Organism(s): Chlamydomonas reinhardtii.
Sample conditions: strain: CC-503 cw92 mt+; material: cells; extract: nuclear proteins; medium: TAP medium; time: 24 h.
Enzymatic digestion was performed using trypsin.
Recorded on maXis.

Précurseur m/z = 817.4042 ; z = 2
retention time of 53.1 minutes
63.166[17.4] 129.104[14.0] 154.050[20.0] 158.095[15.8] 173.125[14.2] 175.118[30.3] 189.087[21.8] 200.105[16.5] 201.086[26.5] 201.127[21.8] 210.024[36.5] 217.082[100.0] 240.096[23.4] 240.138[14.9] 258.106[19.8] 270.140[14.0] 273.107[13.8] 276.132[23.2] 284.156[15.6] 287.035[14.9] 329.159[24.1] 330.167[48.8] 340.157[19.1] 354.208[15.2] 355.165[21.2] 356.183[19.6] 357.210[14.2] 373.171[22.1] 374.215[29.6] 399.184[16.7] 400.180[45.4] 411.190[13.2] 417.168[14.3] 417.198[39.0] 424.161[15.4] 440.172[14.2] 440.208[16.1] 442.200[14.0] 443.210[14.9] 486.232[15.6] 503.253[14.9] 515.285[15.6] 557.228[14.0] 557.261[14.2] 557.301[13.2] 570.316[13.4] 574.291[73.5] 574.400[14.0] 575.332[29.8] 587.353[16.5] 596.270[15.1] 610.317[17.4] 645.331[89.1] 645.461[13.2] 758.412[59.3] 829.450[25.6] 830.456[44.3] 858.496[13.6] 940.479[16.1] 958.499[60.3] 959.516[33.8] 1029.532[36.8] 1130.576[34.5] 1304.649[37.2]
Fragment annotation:
- y1-NH3, 158.095
- y1, 175.118
- a2, 189.087
- int AE, 201.086
- b2, 217.082
- int EQ-H2O, 240.096
- int EQ, 258.106
- b3, 330.167
- int TAEA, 373.171
- y3, 374.215
- b4-H2O, 399.184
- int AAEQ, 400.180
- b4, 417.198
- y4-NH3, 486.232
- y4, 503.253
- y5-NH3, 557.261
- y5, 574.291
- y6, 645.331
- y7, 758.412
- y8, 829.450
- y9-H2O, 940.479
- y9, 958.499
- y10, 1029.532
- y11, 1130.576
- y13, 1304.649
Hits:
* SELSSTAEALAAEQAR - 0.99
Mass error: -1.0 ppm
Explained intensity: 56%
Bonds covered: 13 of 15
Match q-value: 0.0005
Protein: Uncharacterized protein (CHLRE_06g259100v5, A0A2K3DMK6)
Taxon: Chlamydomonas reinhardtii
Precursor neutral mass: 1632.794 Da
Order taken from the database: S1-E2, Q14-A15